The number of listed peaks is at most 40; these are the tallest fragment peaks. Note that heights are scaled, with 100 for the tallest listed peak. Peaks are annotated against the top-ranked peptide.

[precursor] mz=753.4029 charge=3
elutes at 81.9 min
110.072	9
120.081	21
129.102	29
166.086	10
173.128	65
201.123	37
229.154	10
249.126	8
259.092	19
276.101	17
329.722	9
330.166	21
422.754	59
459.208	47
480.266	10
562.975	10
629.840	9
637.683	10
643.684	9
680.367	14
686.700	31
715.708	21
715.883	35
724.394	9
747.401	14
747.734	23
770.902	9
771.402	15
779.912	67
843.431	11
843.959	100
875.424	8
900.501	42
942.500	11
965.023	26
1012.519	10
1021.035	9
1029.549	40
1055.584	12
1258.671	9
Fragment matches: y5^2+ 329.722 | y7^2+ 422.754 | y8^2+ 480.266 | y11 1258.671 | y11^2+ 629.840 | y12^2+ 680.367 | y13^2+ 715.883 | y14^2+ 779.912 | y15^2+ 843.959 | y16^2+ 900.501 | y17^2+ 965.023 | y17^3+ 643.684 | y18^2+ 1029.549 | y18^3+ 686.700 | y19^3+ 724.394 | b2 201.123 | b3 330.166 | b4 459.208 | y8-NH3 942.500 | y14-H2O^2+ 770.902 | y14-NH3^2+ 771.402 | y18-NH3^2+ 1021.035 | a2 173.128 | precursor-H2O^3+ 747.401 | precursor-NH3^3+ 747.734 | internal-EE 259.092
Suggested sequence: SLEEIKQATGIEDGELRRTL
Confidence in the match: very strong, 99%
Molecular formula: C95H164N28O35 | Calculated monoisotopic mass: 2257.1914 Da | Matched intensity: 80% | Backbone bonds with an ion: 12 of 19 | Source protein: Cullin-4B (CUL4B, Q13620) | Location: 763-782 | Taxon: Homo sapiens | Measured neutral mass: 2257.187 Da | Residues whose order the peaks leave open: G10-E12, G14-E15, L16-L20

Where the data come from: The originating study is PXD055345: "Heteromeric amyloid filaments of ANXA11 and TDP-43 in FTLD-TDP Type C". Taxon: Homo sapiens. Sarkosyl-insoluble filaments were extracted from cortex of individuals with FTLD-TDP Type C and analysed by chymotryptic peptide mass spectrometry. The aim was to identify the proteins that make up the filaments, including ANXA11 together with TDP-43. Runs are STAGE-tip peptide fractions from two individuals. Recorded for this sample: material: prefrontal cortex, sarkosyl-insoluble filament extract; clinical group: FTLD-TDP type C; extract: sarkosyl-insoluble, chymotrypsin digest; fraction: 3. Enzyme: chymotrypsin. The instrument in this experiment was Q Exactive Plus; ions were fragmented by HCD.